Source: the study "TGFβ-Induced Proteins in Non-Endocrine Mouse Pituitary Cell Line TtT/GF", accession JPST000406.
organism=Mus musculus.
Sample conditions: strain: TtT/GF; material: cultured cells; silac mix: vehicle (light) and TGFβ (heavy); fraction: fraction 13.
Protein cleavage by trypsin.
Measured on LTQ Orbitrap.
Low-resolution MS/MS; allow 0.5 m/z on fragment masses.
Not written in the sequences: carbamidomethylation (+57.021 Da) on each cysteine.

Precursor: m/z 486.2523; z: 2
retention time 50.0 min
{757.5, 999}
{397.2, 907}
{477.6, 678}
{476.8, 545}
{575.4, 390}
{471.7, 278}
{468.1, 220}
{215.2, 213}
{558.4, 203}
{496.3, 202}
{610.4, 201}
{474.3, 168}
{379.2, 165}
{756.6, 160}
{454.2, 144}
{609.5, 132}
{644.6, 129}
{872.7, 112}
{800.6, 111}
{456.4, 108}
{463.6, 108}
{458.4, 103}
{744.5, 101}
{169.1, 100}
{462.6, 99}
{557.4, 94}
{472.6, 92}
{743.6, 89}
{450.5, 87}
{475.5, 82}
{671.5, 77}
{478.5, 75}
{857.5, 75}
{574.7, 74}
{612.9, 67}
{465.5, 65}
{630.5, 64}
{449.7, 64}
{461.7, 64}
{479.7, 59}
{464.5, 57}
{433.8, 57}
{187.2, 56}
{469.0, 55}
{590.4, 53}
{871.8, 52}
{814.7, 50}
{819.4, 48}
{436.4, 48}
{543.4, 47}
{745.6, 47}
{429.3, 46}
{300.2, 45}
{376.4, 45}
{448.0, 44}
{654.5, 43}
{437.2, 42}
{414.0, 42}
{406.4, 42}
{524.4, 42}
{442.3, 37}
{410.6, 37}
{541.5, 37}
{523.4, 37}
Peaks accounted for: [(187.2, "a2"), (215.2, "b2"), (300.2, "y2"), (379.2, "y3-H2O or y6²⁺"), (397.2, "y3"), (458.4, "b4-H2O"), (477.6, "precursor-H2O²⁺"), (496.3, "y4"), (557.4, "b5-H2O"), (558.4, "b5-NH3"), (575.4, "b5"), (610.4, "y5"), (654.5, "b6-H2O"), (757.5, "y6"), (819.4, "b7"), (872.7, "y7")]
Best candidate: VDFNVPM[+15.9949]K[+6.0201] - near certain, 99%
Error: +1.1 ppm; Intensity explained: 51%; Bonds covered: 7 of 7; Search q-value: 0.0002; Neutral mass: 970.490 Da; Residues whose order the peaks leave open: none